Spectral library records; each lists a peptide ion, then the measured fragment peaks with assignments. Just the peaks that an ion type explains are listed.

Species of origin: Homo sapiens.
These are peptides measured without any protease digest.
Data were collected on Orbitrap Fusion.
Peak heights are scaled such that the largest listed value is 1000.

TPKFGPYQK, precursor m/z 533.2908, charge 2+
mz: 101.070, int: 73 <imm. Q>
mz: 127.087, int: 56 <internal GP-CO>
mz: 129.102, int: 554 <y1-H2O>
mz: 130.086, int: 113 <y1-NH3>
mz: 136.076, int: 33 <imm. Y>
mz: 147.113, int: 149 <y1>
mz: 155.081, int: 76 <internal GP>
mz: 171.113, int: 193 <a2>
mz: 181.098, int: 23 <b2-H2O>
mz: 199.108, int: 71 <b2>
mz: 226.155, int: 237 <internal PK>
mz: 233.129, int: 32 <internal PY-CO>
mz: 257.161, int: 115 <y2-H2O>
mz: 258.145, int: 169 <y2-NH3>
mz: 261.123, int: 22 <internal PY>
mz: 275.172, int: 84 <y2>
mz: 309.192, int: 62 <b3-H2O>
mz: 314.677, int: 24 <b6++>
mz: 318.145, int: 48 <internal GPY>
mz: 327.203, int: 54 <b3>
mz: 373.224, int: 24 <internal PKF>
mz: 389.183, int: 71 <internal PYQ>
mz: 425.729, int: 72 <y7-NH3++>
mz: 446.204, int: 71 <internal GPYQ>
mz: 465.213, int: 61 <internal FGPY>
mz: 474.271, int: 44 <b4>
mz: 531.294, int: 56 <b5>
mz: 535.288, int: 127 <y4>
mz: 575.283, int: 99 <y5-NH3>
mz: 592.309, int: 459 <y5>
mz: 610.340, int: 36 <b6-H2O>
mz: 690.364, int: 31 <internal PKFGPY>
mz: 722.353, int: 170 <y6-NH3>
mz: 739.379, int: 1000 <y6>
mz: 791.409, int: 109 <b7>
mz: 850.449, int: 120 <y7-NH3>
mz: 867.473, int: 812 <y7>
mz: 964.527, int: 411 <y8>
Confidence: 0.99

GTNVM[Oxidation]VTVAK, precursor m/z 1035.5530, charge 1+
mz: 147.113, int: 35 <y1>
mz: 218.150, int: 93 <y2>
mz: 273.120, int: 134 <b3>
mz: 317.219, int: 94 <y3>
mz: 344.191, int: 106 <a4>
mz: 372.188, int: 348 <b4>
mz: 418.266, int: 434 <y4>
mz: 455.227, int: 283 <b5-CH4SO>
mz: 501.212, int: 102 <b5-H2O>
mz: 502.201, int: 68 <b5-NH3>
mz: 517.336, int: 182 <y5>
mz: 519.224, int: 313 <b5>
mz: 554.294, int: 305 <b6-CH4SO>
mz: 600.373, int: 194 <y6-CH4SO>
mz: 655.344, int: 89 <b7-CH4SO>
mz: 664.372, int: 73 <y6>
mz: 701.329, int: 116 <b7-H2O>
mz: 971.555, int: 1000 <precursor-CH4SO>
Confidence: 0.99